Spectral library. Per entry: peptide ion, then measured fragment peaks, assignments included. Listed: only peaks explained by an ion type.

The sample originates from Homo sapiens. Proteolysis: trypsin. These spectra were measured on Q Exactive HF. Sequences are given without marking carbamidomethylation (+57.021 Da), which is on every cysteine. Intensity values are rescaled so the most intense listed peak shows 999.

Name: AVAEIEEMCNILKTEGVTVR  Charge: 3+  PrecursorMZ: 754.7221
102.056 / 93 = Imm-E
133.044 / 30 = Imm-C(cam)
143.118 / 999 = a2+
171.113 / 771 = b2+
173.092 / 144 = int. AE-CO
175.119 / 144 = y1+
201.088 / 489 = int. AE
215.140 / 124 = int. EI-CO
242.150 / 319 = b3+
243.133 / 130 = int. EI
259.093 / 93 = int. EE
274.188 / 33 = y2+
275.080 / 60 = int. CN
300.155 / 68 = int. VAE
314.169 / 135 = int. AEI
343.197 / 104 = a4+
371.193 / 250 = b4+
375.235 / 83 = y3+
388.164 / 62 = int. CNI
406.124 / 39 = int. MCN
445.257 / 30 = y8++
519.205 / 31 = int. MCNI
531.326 / 284 = y5+
615.363 / 61 = y11++
660.368 / 156 = y6+
695.377 / 188 = y12++
760.900 / 215 = y13++
761.413 / 600 = y7+
816.411 / 83 = y14-H2O++
825.422 / 286 = y14++
880.932 / 154 = y15-H2O++
889.511 / 410 = y8+
889.941 / 486 = y15++
946.484 / 378 = y16++
1001.994 / 57 = y17-H2O++
1002.602 / 433 = y9+
1011.003 / 88 = y17++
1046.525 / 259 = y18++
1115.673 / 95 = y10+
1229.725 / 164 = y11+
1389.750 / 136 = y12+
1520.780 / 64 = y13+
Conf.: 0.99

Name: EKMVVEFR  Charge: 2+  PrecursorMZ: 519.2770
102.055 / 103 = a1+
104.053 / 74 = Imm-M
120.081 / 218 = Imm-F
158.092 / 69 = y1-NH3+
175.119 / 453 = y1+
203.120 / 71 = int. MV-CO
231.117 / 77 = int. MV
240.135 / 749 = b2-H2O+
305.159 / 83 = y2-NH3+
322.186 / 510 = y2+
371.173 / 202 = b3-H2O+
389.186 / 125 = b3+
451.225 / 94 = y3+
550.302 / 518 = y4+
649.365 / 613 = y5+
780.409 / 999 = y6+
Conf.: 0.99